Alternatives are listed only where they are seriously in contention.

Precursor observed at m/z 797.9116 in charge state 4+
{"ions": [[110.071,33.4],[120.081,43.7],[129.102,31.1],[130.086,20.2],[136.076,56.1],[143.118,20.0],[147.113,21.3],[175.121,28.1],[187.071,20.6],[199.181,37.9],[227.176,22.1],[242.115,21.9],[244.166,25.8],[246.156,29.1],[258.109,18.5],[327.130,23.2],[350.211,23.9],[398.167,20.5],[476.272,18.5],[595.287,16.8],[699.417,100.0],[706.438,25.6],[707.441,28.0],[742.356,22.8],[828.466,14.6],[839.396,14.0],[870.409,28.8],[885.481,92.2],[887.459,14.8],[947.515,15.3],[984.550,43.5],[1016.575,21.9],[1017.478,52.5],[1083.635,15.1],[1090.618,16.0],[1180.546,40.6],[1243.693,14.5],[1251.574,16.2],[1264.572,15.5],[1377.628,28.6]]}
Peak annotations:
- y1, 175.121
- y2, 246.156
- y7, 699.417
- y7++, 350.211
- y8, 828.466
- y9, 885.481
- y10, 984.550
- b2, 227.176
- b12, 1377.628
- a2, 199.181
- int EG, 187.071
- int GEA, 258.109
- H immonium, 110.071
- Y immonium, 136.076
Best hit: ILTVEDHYYEGGIGEAVSTAVVGEPGVTVAR (strong, 90%)
Formula: C141H222N36O48 | Theoretical neutral mass: 3187.6037 Da | Cleavages seen: 8 of 30 | Measured neutral mass: 3187.617 Da | Residues the ladder does not order: T3-G12, I13-V21, P25-V29
Probably co-isolated: ENTAYFQFFSDAR (2+, m/z 798.36): y5 595.287, y6 742.356, y7 870.409, y8 1017.478, y9 1180.546

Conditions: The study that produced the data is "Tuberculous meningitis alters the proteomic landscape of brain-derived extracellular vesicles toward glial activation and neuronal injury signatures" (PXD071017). The sample was prepared from Oryctolagus cuniculus. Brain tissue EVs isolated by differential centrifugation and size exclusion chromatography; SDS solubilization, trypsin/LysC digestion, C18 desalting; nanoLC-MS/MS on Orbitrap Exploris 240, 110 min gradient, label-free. Sample conditions: material: brain-derived extracellular vesicles. The digesting enzyme was trypsin. The instrument was Orbitrap Exploris 240.